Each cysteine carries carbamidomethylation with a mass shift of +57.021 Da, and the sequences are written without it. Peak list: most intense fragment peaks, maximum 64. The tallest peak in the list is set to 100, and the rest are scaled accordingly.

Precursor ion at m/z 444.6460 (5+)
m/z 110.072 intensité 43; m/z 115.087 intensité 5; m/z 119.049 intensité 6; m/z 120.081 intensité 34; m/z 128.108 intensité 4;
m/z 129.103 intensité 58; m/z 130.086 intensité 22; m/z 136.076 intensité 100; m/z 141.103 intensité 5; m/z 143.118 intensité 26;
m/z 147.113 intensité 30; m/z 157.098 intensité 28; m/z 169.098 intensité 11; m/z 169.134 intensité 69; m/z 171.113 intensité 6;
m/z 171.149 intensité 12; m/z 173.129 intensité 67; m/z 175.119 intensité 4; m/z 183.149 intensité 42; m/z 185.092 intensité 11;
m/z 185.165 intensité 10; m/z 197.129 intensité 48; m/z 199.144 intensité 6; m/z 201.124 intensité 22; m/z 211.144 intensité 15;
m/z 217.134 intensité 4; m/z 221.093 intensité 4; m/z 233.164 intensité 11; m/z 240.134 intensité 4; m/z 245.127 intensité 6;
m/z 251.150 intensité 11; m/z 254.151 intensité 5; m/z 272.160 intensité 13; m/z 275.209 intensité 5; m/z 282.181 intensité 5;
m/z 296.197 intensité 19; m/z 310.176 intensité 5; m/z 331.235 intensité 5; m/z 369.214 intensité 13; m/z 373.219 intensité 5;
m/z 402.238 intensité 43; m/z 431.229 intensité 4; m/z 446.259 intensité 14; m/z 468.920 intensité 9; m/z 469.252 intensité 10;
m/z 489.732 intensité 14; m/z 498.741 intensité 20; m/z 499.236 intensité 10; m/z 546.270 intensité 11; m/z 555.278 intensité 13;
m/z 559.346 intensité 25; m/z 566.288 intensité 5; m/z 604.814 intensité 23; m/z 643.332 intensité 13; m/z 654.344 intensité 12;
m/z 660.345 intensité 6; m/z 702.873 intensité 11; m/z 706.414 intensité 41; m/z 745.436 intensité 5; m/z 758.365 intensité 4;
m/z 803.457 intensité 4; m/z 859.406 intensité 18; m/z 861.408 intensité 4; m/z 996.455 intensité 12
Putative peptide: SIAPIYGIPVVLHTDHCAKK (near certain, 99%)
Modifications: only the fixed ones; Molecular formula: C101H163N27O27S; Calculated mass: 2218.1932 Da; Matched intensity: 74%; Cleavages seen: 13 of 19; Protein: Fructose-bisphosphate aldolase (fba, P53444); Observed mass: 2218.194 Da
Fragment matches: Imm-Y = 136.08, internal PV-CO = 169.13, a2 = 173.13, y1-H2O = 129.10, internal PV = 197.13, Imm-H = 110.07, internal PI-CO = 183.15, y1 = 147.11, internal GI-CO = 143.12, y10++ = 604.81, b2 = 201.12, y1-NH3 = 130.09, y8++ = 498.74, internal PVV = 296.20, y7 = 859.41, internal PI = 211.14, y8-H2O++ = 489.73, y9++ = 555.28, y5 = 643.33, b3 = 272.16, b4 = 369.21, y8 = 996.46, internal VV-CO = 171.15, y11++ = 654.34, internal LH = 251.15, y9-H2O++ = 546.27, y12++ = 702.87, internal AP = 169.10, y12+++ iso1 = 469.25, y12+++ = 468.92, internal VV = 199.14, y4-NH3++ = 245.13, internal GI = 171.11, y2 = 275.21, b3-H2O = 254.15, internal AP-CO = 141.10, internal IAP = 282.18, internal YG = 221.09, internal PIYG = 431.23, y6 = 758.37

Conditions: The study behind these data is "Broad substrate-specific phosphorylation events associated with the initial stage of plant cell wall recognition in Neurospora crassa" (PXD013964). This sample is of Neurospora crassa origin. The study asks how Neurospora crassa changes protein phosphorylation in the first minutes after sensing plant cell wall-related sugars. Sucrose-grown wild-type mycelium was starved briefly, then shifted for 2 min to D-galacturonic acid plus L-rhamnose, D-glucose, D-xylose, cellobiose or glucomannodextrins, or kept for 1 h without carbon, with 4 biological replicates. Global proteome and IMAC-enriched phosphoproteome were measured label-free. Protease used: trypsin. The measurements were made on Q Exactive.